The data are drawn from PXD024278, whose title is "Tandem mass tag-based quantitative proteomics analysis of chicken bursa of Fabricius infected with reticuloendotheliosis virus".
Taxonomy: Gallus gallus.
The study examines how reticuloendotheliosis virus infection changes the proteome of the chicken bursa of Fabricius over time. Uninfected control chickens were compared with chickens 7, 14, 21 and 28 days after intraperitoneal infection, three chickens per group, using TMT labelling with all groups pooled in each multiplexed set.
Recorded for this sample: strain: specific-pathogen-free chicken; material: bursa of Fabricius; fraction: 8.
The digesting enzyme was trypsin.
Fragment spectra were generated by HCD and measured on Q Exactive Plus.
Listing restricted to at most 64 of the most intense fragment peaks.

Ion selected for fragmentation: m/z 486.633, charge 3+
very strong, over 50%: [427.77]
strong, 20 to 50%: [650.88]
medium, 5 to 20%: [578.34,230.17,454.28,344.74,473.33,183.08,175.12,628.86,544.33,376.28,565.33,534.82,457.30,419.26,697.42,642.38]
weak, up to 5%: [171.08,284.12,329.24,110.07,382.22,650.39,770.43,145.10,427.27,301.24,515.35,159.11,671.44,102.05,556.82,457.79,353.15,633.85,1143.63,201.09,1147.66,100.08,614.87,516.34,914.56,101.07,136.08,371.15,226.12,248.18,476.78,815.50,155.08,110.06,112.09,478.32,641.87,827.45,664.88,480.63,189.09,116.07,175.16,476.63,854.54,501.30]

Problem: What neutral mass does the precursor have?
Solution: Neutral mass: 1456.877 Da; formula: (m/z − 1.00728) × 3.

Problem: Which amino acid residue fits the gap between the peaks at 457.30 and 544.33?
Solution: Difference 87.03, in line with serine (S) (residue mass 87.03).

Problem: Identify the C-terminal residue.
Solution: R, arginine.

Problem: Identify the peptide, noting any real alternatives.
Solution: [TMT6plex]-VQSPEGVK[TMT6plex]R (prob. 0.99)

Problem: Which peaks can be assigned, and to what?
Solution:
175.12  y1 +R
344.74  y4++ +GVK[TMT6plex]
914.56  y6 +PE
457.79  y6++
501.30  y7++ +S
565.33  y8++ +Q
329.24  b1 +[TMT6plex]-V
457.30  b2 +Q
544.33  b3 +S
770.43  b5 +PE
827.45  b6 +G
515.35  y2-NH3
671.44  y4-NH3
556.82  y8-NH3++
301.24  a1
516.34  a3
480.63  p-H2O+++
284.12  PEG internal
371.15  SPEG internal
101.07  immonium Q
102.05  immonium E
112.09  immonium R-NH3
230.17  intact tag

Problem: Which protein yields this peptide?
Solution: Nuclear protein localization protein 4 homolog (NPLOC4, A0A8V1ADC7), residues 63 to 71.

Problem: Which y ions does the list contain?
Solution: y1, y4, y6, y7 and y8.